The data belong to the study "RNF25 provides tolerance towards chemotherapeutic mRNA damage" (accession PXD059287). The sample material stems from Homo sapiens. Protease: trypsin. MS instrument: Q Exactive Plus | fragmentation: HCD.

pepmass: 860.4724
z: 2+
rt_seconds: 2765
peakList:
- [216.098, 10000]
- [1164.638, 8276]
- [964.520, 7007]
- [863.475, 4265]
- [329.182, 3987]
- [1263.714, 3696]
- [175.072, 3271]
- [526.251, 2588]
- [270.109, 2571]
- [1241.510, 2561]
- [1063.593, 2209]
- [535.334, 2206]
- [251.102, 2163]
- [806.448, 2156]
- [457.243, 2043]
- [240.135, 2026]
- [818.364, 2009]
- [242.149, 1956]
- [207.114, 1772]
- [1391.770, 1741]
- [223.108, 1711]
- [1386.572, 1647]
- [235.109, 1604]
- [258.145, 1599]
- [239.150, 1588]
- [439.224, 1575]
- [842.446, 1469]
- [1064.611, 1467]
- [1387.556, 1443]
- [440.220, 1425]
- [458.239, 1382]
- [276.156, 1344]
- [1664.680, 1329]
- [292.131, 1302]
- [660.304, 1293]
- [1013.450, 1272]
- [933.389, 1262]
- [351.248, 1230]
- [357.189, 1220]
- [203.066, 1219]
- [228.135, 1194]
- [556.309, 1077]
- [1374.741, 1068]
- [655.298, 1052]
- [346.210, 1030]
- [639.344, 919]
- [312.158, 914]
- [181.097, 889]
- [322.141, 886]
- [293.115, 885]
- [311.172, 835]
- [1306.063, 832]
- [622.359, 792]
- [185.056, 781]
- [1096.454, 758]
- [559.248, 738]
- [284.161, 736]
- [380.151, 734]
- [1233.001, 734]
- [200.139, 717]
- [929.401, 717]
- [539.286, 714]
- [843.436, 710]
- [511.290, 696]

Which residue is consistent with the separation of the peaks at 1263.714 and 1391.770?
Gap: 128.056 | Match: glutamine (Q) | Residue mass: 128.059

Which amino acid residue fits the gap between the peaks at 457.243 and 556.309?
The difference is 99.066, which corresponds to valine (V), residue mass 99.068.

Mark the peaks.
- y3 +PVK[+8.0142], 351.248
- y5 +PS, 535.334
- y6 +S, 622.359
- y8 +PS, 806.448
- y9 +G, 863.475
- y10 +T, 964.520
- y11 +V, 1063.593
- y12 +T, 1164.638
- y13 +V, 1263.714
- y14 +Q, 1391.770
- b2 +TN, 216.098
- b3 +I, 329.182
- b4 +Q, 457.243
- b5 +V, 556.309
- y14-NH3, 1374.741
- b3-H2O, 311.172
- b3-NH3, 312.158
- b4-H2O, 439.224
- b4-NH3, 440.220
- b5-NH3, 539.286
- b6-H2O, 639.344
- int(SS), 175.072
- int(NI-CO), 200.139
- int(NI), 228.135
- int(VTG-H2O), 240.135
- int(IQ), 242.149
- int(VTG), 258.145
- int(SPV), 284.161

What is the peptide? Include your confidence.
- TNIQVTVTGPSSPSPVK[+8.0142] | confident

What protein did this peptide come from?
CD109 antigen (CD109, Q6YHK3), residues 1203 to 1219.

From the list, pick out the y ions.
y3, y5, y6, y8, y9, y10, y11, y12, y13 and y14.

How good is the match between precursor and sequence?
+0.5 ppm, based on a calculated m/z of 860.4720.

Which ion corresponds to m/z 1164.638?
The annotation at m/z 1164.638 is y12, which stands for the last 12 residues (TVTGPSSPSPVK), charge 1+.